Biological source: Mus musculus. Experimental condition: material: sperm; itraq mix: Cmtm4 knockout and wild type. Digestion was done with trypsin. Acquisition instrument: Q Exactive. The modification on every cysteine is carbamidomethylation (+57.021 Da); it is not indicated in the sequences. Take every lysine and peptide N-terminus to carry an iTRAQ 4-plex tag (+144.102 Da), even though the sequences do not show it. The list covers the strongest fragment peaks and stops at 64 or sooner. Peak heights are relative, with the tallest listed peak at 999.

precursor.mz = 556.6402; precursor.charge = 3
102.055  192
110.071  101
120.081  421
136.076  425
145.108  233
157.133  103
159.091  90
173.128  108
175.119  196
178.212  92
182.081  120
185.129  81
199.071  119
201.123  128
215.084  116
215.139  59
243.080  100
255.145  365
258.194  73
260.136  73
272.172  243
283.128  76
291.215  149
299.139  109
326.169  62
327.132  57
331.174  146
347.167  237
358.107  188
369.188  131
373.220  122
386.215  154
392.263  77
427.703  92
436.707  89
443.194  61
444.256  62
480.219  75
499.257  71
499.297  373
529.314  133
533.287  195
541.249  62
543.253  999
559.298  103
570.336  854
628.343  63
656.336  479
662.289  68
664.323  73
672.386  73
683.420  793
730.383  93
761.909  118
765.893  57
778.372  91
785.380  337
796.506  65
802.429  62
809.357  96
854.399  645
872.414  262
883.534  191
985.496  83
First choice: DAPDIESILALNPR
Confidence in the match: 0.99
Next best: none found
Chemical formula: C70[13C]3H122N19[15N]O24 | Theoretical neutral mass: 1666.9012 Da | Backbone bonds with an ion: 12 of 13 | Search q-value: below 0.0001 | From protein: Dihydropyrimidine dehydrogenase [NADP(+)] (Dpyd, Q8CHR6) | Organism: Mus musculus | Neutral mass: 1666.899 Da | Residues the ladder does not order: P3-D4
Identified fragments:
102.055  192 Imm-E
110.071  101 ?
120.081  421 ?
136.076  425 ?
145.108  233 tag ion
157.133  103 internal LA-CO
159.091  90 ?
173.128  108 internal SI-CO
175.119  196 y1
178.212  92 ?
182.081  120 ?
185.129  81 internal LA
199.071  119 ?
201.123  128 internal SI
215.084  116 ?
215.139  59 ?
243.080  100 ?
255.145  365 y2-NH3
258.194  73 ?
260.136  73 b1
272.172  243 y2
283.128  76 ?
291.215  149 ?
299.139  109 ?
326.169  62 internal PDI
327.132  57 ?
331.174  146 b2
347.167  237 ?
358.107  188 ?
369.188  131 y3-NH3
373.220  122 ?
386.215  154 y3
392.263  77 ?
427.703  92 ?
436.707  89 ?
443.194  61 ?
444.256  62 ?
480.219  75 ?
499.257  71 ?
499.297  373 y4
529.314  133 ?
533.287  195 ?
541.249  62 ?
543.253  999 b4
559.298  103 ?
570.336  854 y5
628.343  63 a5
656.336  479 b5
662.289  68 ?
664.323  73 ?
672.386  73 ?
683.420  793 y6
730.383  93 ?
761.909  118 ?
765.893  57 ?
778.372  91 ?
785.380  337 b6
796.506  65 y7
802.429  62 ?
809.357  96 ?
854.399  645 b7-H2O
872.414  262 b7
883.534  191 y8
985.496  83 b8